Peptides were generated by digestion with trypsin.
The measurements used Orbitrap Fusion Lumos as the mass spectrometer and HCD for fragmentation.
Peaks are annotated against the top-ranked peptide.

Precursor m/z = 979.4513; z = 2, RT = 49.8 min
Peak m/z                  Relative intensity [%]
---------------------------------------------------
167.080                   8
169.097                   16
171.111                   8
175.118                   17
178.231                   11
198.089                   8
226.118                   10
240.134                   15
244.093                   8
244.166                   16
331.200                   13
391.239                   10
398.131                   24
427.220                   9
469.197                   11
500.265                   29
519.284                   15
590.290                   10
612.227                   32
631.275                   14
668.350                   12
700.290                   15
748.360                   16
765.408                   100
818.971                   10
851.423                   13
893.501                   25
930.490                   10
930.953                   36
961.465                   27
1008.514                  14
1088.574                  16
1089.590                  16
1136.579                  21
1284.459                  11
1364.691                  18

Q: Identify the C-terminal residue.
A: R (arginine).

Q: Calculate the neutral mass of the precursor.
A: 1956.888 Da; that is (m/z − 1.00728) times 2.

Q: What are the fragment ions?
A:
175.118  y1
500.265  y4
668.350  y6
765.408  y7
893.501  y8
1008.514  y9
1136.579  y10
1364.691  y12

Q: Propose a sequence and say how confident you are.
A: {"(+42.01)-S(+79.97)NNGVDIQDKPPAPPMR": "99%"}

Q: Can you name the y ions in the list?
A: y1, y4, y6, y7, y8, y9, y10 and y12.

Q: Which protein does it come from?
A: Serine/threonine-protein kinase PAK 1 (Pak1, O88643), residues 2 to 18.

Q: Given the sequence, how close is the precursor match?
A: Theory gives m/z 979.4455; the error is then +5.9 ppm.